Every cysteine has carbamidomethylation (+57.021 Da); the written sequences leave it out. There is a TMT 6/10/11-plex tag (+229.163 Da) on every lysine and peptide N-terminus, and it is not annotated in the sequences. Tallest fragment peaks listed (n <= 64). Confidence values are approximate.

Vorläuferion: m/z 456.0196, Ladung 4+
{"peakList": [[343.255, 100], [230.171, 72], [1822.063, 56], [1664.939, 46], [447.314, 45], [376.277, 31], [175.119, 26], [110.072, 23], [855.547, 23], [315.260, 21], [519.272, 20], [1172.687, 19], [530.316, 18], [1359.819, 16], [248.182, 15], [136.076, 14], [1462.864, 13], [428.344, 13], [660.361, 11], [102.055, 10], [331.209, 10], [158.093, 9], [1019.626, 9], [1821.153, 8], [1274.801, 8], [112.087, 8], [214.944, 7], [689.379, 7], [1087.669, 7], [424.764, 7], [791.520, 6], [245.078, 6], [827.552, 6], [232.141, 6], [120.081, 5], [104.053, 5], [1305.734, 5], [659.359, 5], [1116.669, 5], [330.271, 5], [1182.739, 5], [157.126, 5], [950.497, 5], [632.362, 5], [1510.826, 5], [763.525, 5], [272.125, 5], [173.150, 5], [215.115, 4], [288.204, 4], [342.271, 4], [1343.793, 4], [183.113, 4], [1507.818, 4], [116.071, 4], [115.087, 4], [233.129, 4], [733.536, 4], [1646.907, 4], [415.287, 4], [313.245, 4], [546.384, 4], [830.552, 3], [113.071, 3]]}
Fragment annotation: 175.119 y1, 232.141 y2, 331.209 y3, 519.272 y5, 632.362 y6, 689.379 y7, 1462.864 y11, 1359.819 b8, 158.093 y1-NH3, 215.115 y2-NH3, 855.547 b3-NH3, 1172.687 b6-NH3, 102.055 Imm-E, 104.053 Imm-M, 112.087 Imm-R-NH3, 136.076 Imm-Y, 230.171 tag ion
Candidate: EKRPYGLGMVGR (0.99)
Modifications: only the fixed ones
Elemental formula: C75[13C]8H139N21[15N]2O20S
Monoisotopic mass: 1820.0497 Da
Mass error: -0.2 ppm
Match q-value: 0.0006
Protein match: Inactive rhomboid protein 1 (RHBDF1, Q96CC6)
Protein positions: 367-378
Neutral mass: 1820.049 Da

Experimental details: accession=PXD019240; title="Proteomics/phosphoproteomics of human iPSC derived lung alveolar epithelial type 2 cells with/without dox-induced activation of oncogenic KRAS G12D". The sample was obtained from Homo sapiens. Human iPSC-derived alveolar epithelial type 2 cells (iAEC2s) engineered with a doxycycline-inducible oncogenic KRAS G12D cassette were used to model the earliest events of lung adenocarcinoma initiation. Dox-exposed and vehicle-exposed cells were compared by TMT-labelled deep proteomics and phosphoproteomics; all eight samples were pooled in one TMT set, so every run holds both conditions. The sample: strain: iPSC line with NKX2-1 GFP and SFTPC tdTomato reporters; material: iPSC-derived alveolar epithelial type 2 cells; genotype: doxycycline-inducible KRAS G12D in AAVS1; extract: whole proteome; tmt mix: doxycycline vs vehicle. Proteins were subjected to digestion with trypsin. What were the spectra measured on? Q Exactive HF-X. Where isotope peaks gave a fragment's charge, it was converted to its singly charged m/z.